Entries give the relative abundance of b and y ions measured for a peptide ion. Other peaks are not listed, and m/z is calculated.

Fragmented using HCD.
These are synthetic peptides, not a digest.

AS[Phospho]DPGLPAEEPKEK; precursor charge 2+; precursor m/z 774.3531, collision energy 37
147.113 [11] "y1"
276.155 [6] "y2"
404.250 [3] "y3"
464.243 [7] "y8(2+)"
501.303 [51] "y4"
597.822 [5] "y11(2+)"
630.346 [6] "y5"
759.388 [5] "y6"
830.425 [8] "y7"
927.478 [100] "y8"
1040.562 [3] "y9"
1097.584 [6] "y10"
1194.636 [6] "y11"

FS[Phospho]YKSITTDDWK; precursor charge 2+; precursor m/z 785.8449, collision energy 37
147.113 [31] "y1"
333.192 [90] "y2"
448.219 [23] "y3"
547.280 [6] "y9(2+)"
563.246 [11] "y4"
664.294 [22] "y5"
765.341 [60] "y6"
878.425 [29] "y7"
965.457 [100] "y8"
1093.552 [22] "y9"

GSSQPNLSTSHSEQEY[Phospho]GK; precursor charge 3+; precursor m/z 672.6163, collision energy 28
145.061 [5] "b2"
204.134 [1] "y2"
360.151 [4] "b4"
447.164 [4] "y3"
529.203 [1] "y8(2+)"
576.207 [1] "y4"
623.243 [1] "y10(2+)"
666.759 [7] "y11(2+)"
723.301 [5] "y12(2+)"
780.322 [8] "y13(2+)"
828.849 [100] "y14(2+)"
833.308 [1] "y6"
920.340 [4] "y7"
936.394 [2] "y16(2+)"
1057.399 [1] "y8"
1144.431 [1] "y9"
1245.478 [1] "y10"
1332.510 [3] "y11"

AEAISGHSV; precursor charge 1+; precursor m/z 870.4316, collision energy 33
201.087 [55] "b2"
205.118 [5] "y2"
272.124 [94] "b3"
342.177 [100] "y3"
385.208 [7] "b4"
399.199 [46] "y4"
472.240 [4] "b5"
486.231 [97] "y5"
529.262 [10] "b6"
599.315 [21] "y6"
666.321 [68] "b7"
670.352 [25] "y7"
753.353 [59] "b8"

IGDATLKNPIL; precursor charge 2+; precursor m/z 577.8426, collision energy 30
132.102 [15] "y1"
171.113 [21] "b2"
245.186 [3] "y2"
286.140 [34] "b3"
342.239 [16] "y3"
357.177 [11] "b4"
407.227 [20] "b8(2+)"
455.753 [55] "b9(2+)"
458.225 [11] "b5"
512.295 [3] "b10(2+)"
571.309 [6] "b6"
584.377 [13] "y5"
697.461 [12] "y6"
699.404 [13] "b7"
798.508 [11] "y7"
813.446 [100] "b8"
869.545 [6] "y8"
910.499 [10] "b9"
984.572 [5] "y9"
1023.583 [8] "b10"
1041.594 [15] "y10"

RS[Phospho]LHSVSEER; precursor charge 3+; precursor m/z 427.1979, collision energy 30
175.119 [17] "y1"
260.622 [1] "y4(2+)"
287.629 [35] "b4(2+)"
304.162 [33] "y2"
324.107 [6] "b2"
331.145 [20] "b5(2+)"
422.201 [6] "y7(2+)"
433.204 [10] "y3"
520.236 [100] "y4"
574.250 [7] "b4"
619.305 [39] "y5"
706.337 [63] "y6"

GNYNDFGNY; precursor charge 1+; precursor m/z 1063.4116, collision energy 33
172.072 [100] "b2"
182.081 [14] "y1"
296.124 [45] "y2"
335.135 [95] "b3"
353.146 [27] "y3"
449.178 [30] "b4"
500.214 [27] "y4"
564.205 [70] "b5"
711.273 [48] "b6"
729.284 [5] "y6"
768.295 [20] "b7"
882.338 [5] "b8"

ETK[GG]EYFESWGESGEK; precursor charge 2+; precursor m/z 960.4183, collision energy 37
147.113 [22] "y1"
276.155 [9] "y2"
333.177 [32] "y3"
420.209 [100] "y4"
473.235 [22] "b3"
549.251 [26] "y5"
606.273 [93] "y6"
792.352 [43] "y7"
879.384 [78] "y8"
1008.427 [41] "y9"
1155.495 [52] "y10"
1318.559 [36] "y11"
1447.601 [20] "y12"

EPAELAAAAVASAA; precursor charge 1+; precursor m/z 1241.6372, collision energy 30
298.140 [52] "b3"
427.182 [13] "b4"
540.266 [27] "b5"
611.304 [55] "b6"
682.341 [58] "b7"
753.378 [92] "b8"
824.415 [100] "b9"
923.483 [38] "b10"
994.520 [13] "b11"

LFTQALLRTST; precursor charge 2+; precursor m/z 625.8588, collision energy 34
120.066 [10] "y1"
207.098 [7] "y2"
261.160 [91] "b2"
308.145 [3] "y3"
345.711 [2] "y6(2+)"
362.207 [17] "b3"
445.259 [3] "y8(2+)"
464.246 [46] "y4"
490.266 [2] "b4"
495.783 [2] "y9(2+)"
561.303 [7] "b5"
577.330 [53] "y5"
674.387 [2] "b6"
690.414 [58] "y6"
761.452 [100] "y7"
889.510 [39] "y8"
943.572 [4] "b8"
990.558 [81] "y9"
1044.620 [2] "b9"
1137.626 [11] "y10"

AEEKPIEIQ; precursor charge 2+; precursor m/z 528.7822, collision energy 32
147.076 [100] "y1"
201.087 [22] "b2"
260.160 [27] "y2"
330.130 [7] "b3"
399.206 [5] "b7(2+)"
458.225 [7] "b4"
555.277 [2] "b5"
599.340 [9] "y5"
668.361 [10] "b6"
727.435 [7] "y6"
797.404 [65] "b7"
856.477 [15] "y7"
910.488 [30] "b8"

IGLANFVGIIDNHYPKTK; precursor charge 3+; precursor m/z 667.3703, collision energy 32
147.113 [19] "y1"
171.113 [66] "b2"
248.160 [28] "y2"
284.197 [52] "b3"
355.234 [10] "b4"
376.255 [9] "y3"
444.240 [9] "y7(2+)"
469.277 [5] "b5"
473.308 [100] "y4"
501.754 [7] "y8(2+)"
558.296 [21] "y9(2+)"
614.838 [11] "y10(2+)"
616.345 [6] "b6"
636.372 [31] "y5"
643.349 [81] "y11(2+)"
692.883 [69] "y12(2+)"
715.414 [3] "b7"
766.417 [39] "y13(2+)"
772.435 [6] "b8"
773.430 [12] "y6"
823.438 [48] "y14(2+)"
858.957 [61] "y15(2+)"
887.473 [28] "y7"
915.499 [12] "y16(2+)"
944.010 [48] "y17(2+)"
1002.500 [33] "y8"
1115.584 [43] "y9"
1228.668 [9] "y10"
1285.690 [67] "y11"
1384.758 [20] "y12"
1531.827 [4] "y13"